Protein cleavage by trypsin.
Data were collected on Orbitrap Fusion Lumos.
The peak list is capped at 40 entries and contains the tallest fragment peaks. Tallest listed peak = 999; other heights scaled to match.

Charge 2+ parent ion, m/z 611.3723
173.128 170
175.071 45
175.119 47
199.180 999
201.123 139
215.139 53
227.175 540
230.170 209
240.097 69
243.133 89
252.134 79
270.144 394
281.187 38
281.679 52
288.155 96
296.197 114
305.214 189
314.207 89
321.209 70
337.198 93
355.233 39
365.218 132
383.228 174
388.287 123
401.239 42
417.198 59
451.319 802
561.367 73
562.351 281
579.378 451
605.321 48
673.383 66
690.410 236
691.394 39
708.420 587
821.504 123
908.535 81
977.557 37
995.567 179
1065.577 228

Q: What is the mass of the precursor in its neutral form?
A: First m/z − 1.00728, then × 2: 1220.730 Da.

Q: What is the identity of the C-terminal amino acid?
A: Lysine (K).

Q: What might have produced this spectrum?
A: IISSIEQK[TMTpro] [0.99]

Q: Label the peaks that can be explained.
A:
199.180  a2
451.319  y1
708.420  y3
227.175  b2
579.378  y2
270.144  ISS-H2O internal
562.351  y2-NH3
690.410  y3-H2O
305.214  tag ion
995.567  y6
383.228  b4-H2O
173.128  IS-CO internal
201.123  IS internal
821.504  y4
296.197  b3-H2O
288.155  ISS internal
314.207  b3
243.133  IE internal
908.535  y5
561.367  y2-H2O
417.198  SSIE internal
215.139  IE-CO internal
175.071  SS internal
401.239  b4
691.394  y3-NH3
977.557  y6-H2O

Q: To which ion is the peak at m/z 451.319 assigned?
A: m/z 451.319 is due to y1, that is, the last residue (K), charge 1+.